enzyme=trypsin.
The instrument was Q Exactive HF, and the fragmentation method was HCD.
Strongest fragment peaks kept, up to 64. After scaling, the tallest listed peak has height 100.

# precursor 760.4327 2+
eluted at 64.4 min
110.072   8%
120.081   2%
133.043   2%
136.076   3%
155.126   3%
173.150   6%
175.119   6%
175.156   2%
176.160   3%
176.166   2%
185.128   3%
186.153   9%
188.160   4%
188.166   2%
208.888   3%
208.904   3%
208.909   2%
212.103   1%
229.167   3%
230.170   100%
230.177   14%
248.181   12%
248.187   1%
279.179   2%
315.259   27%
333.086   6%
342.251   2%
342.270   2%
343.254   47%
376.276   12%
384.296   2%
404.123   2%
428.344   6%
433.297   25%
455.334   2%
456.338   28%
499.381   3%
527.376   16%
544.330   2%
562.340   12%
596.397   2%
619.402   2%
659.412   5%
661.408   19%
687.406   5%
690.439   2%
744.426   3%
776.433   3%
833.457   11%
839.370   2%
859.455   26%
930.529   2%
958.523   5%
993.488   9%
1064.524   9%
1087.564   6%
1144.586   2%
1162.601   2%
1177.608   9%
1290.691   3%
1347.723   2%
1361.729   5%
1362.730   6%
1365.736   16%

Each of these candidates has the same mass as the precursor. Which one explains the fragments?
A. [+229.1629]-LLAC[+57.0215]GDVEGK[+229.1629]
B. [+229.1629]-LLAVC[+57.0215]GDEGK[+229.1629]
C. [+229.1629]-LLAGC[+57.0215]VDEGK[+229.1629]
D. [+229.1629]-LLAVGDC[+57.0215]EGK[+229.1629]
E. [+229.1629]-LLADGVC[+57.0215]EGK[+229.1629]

Select A ([+229.1629]-LLAC[+57.0215]GDVEGK[+229.1629]). Matched b and y ions: 18 for A, 12 for B, 14 for C, 12 for D and 12 for E.

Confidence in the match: 99%
Ion assignments:
- y1, 376.276
- y2, 433.297
- y3, 562.340
- y4, 661.408
- y5, 776.433
- y6, 833.457
- y7, 993.488
- y8, 1064.524
- y9, 1177.608
- b1, 343.254
- b2, 456.338
- b3, 527.376
- b4, 687.406
- b5, 744.426
- b6, 859.455
- b7, 958.523
- b8, 1087.564
- b9, 1144.586
- y3-H2O, 544.330
- a1, 315.259
- a2, 428.344
- a3, 499.381
- a4, 659.412
- a7, 930.529
- internal-LA, 185.128
- internal-C[+57.0215]GD, 333.086
- internal-AC[+57.0215]GD, 404.123
- immonium C(cam), 133.043
- cleaved tag, 230.170